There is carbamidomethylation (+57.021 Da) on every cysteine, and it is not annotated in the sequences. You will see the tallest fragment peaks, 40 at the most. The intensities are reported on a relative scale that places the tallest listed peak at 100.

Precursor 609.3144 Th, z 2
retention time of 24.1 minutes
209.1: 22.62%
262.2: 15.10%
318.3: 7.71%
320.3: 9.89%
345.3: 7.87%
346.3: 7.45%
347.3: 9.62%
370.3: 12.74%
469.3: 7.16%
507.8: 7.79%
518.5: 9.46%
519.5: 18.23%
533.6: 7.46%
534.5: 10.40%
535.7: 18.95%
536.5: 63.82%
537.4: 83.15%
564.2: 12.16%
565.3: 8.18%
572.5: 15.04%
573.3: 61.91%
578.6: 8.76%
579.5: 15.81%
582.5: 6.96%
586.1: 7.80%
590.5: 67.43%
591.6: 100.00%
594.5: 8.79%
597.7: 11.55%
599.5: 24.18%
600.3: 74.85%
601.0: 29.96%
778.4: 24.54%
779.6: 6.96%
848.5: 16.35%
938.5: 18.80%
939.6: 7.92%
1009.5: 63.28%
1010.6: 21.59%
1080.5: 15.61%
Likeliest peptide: HAACPVLVGCK(+6), secure
Mods: a heavy SILAC label on K11 | Elemental formula: C45[13C]6H86N16O14S2 | Calculated mass: 1216.6152 Da | Mass error: -0.8 ppm | Precursor neutral mass: 1216.614 Da
Peak labels: y(3) 370.3; y(4) 469.3; y(5) 582.5; y(7) 778.4; y(8) 938.5; y(9) 1009.5; y(10) 1080.5; b(2) 209.1; b(5) 537.4; b(8) 848.5; b(10)^2+ 533.6; b(3)-H2O 262.2; prec-H2O^2+ 600.3; y(7) M+1 779.6; y(8) M+1 939.6; y(9) M+1 1010.6

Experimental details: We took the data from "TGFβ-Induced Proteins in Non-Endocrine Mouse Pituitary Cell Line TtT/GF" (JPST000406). The biological material was derived from Mus musculus. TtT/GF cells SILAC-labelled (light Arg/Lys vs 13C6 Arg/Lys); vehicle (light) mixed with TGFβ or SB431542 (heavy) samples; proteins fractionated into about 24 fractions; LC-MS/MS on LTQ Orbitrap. The sample: strain: TtT/GF; material: cultured cells; silac mix: vehicle (light) and TGFβ (heavy); fraction: fraction 23. The sample was digested using trypsin. Which instrument? LTQ Orbitrap. MS2 resolution: low (0.5 m/z tolerance).